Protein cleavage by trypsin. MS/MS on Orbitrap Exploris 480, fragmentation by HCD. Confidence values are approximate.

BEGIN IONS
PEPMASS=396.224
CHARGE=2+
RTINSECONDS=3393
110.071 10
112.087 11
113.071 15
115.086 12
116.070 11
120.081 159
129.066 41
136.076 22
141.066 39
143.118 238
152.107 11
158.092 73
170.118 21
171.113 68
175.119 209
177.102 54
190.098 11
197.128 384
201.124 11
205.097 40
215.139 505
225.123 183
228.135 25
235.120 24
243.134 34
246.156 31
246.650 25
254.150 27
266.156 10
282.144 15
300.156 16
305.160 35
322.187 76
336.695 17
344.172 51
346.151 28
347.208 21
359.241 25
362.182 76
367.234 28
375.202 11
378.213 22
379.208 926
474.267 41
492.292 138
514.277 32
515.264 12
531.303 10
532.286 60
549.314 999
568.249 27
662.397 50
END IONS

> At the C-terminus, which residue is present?
R (arginine).

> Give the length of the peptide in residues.
7 residues in total.

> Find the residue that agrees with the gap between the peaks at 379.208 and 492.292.
Peak-to-peak difference 113.084; matches leucine or isoleucine (L/I), residue mass 113.084.

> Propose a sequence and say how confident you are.
ELGLGFR
Certainty: 0.99

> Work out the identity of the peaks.
112.087  imm. R-NH3
120.081  imm. F
143.118  internal LG-CO
158.092  y1-NH3
171.113  internal LG
175.119  y1
177.102  internal GF-CO
205.097  internal GF
215.139  a2
225.123  b2-H2O
228.135  internal GLG
243.134  b2
246.650  y4++
282.144  b3-H2O
300.156  b3
305.160  y2-NH3
322.187  y2
362.182  y3-NH3
375.202  internal GLGF
379.208  y3
492.292  y4
532.286  y5-NH3
549.314  y5
662.397  y6

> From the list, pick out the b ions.
b2 and b3.